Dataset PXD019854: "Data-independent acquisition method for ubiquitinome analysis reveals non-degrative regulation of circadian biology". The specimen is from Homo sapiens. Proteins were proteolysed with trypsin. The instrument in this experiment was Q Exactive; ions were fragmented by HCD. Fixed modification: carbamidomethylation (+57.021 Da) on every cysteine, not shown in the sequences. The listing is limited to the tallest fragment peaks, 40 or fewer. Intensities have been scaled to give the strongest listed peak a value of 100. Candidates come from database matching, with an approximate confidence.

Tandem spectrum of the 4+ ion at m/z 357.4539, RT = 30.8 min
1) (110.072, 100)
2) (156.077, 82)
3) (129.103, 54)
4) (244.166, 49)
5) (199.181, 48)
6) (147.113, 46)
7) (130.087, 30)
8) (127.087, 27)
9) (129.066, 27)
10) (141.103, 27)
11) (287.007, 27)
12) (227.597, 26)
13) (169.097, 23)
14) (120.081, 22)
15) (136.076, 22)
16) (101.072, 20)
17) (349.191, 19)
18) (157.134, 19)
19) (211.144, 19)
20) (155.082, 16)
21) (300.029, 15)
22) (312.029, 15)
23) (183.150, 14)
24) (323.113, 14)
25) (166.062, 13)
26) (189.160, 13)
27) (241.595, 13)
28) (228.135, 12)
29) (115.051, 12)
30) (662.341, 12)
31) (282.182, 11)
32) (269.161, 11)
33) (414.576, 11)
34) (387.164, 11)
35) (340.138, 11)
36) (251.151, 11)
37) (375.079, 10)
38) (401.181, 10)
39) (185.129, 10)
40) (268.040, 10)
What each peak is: 156.077 y_1 +H; 269.161 y_2 +L; 662.341 y_5 +HQQ; 129.066 b_2 +AG; 251.151 y_2-H2O; 101.072 a_2; 282.182 int. PAL; 110.072 immonium H
Putative peptide: AGPALLK[GG]HQQLH [uncertain, 60%] or something unlisted [uncertain, 40%]